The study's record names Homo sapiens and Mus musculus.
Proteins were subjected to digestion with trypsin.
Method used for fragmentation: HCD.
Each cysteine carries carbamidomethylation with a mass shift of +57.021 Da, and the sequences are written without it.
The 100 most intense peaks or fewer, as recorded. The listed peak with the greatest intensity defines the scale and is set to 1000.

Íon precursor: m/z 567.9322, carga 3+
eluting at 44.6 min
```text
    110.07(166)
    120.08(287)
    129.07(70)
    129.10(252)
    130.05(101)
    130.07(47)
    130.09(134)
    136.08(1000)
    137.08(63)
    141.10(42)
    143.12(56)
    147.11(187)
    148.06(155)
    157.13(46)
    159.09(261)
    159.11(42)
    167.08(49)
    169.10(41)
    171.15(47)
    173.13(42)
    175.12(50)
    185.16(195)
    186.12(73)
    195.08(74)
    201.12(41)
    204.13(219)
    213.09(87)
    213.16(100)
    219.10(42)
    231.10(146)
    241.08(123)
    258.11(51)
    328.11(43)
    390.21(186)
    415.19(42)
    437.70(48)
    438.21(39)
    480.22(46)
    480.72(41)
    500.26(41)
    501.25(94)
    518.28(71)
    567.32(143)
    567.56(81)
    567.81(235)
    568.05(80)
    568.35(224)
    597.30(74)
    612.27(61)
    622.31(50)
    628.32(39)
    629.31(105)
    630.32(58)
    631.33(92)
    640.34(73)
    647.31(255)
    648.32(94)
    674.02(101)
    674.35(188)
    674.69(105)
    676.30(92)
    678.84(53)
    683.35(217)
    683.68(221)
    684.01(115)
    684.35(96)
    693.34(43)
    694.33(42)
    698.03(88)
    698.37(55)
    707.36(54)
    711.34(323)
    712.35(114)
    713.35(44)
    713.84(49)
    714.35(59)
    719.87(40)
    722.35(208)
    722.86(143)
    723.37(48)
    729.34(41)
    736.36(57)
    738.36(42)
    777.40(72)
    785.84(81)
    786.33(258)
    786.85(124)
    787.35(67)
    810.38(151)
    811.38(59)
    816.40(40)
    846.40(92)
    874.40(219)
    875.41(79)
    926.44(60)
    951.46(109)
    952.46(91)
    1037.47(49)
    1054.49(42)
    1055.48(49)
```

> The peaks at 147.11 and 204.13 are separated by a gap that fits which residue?
The two peaks differ by 57.02; this matches glycine (G), residue mass 57.02.

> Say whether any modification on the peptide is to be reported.
No.

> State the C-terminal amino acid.
K, lysine.

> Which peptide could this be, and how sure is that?
EESLRNYYEQWGK (confidence 99%)

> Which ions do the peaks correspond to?
imm(Y): 136.08
b6-H2O: 711.34
imm(W): 159.09
y5: 647.31
y1-H2O: 129.10
y2: 204.13
b7-H2O: 874.40
y11++: 722.35
y1: 147.11
y3: 390.21
y6: 810.38
a2: 231.10
y11++ isotope: 722.86
y1-NH3: 130.09
b2-H2O: 241.08
b6-H2O isotope: 712.35
y5-H2O: 629.31
y5 isotope: 648.32
y4-NH3: 501.25
b7-H2O isotope: 875.41
b5-H2O: 597.30
y2-H2O: 186.12
y4: 518.28
imm(Y) isotope: 137.08
y11-NH3++ isotope: 714.35
y6 isotope: 811.38
y10++: 678.84
internal-EQ: 258.11
b8-H2O: 1037.47
y11-NH3++: 713.84
b8: 1055.48
b7-H2O++: 437.70
b6-H2O 2nd isotope: 713.35
b3-H2O: 328.11
internal-SL-CO: 173.13
internal-SL: 201.12
y4-H2O: 500.26

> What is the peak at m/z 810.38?
Peak m/z 810.38 -> y6: the last 6 residues (YEQWGK), charge 1+.

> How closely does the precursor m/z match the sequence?
-2.7 ppm, based on a calculated m/z of 567.9338.

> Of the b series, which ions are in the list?
b8.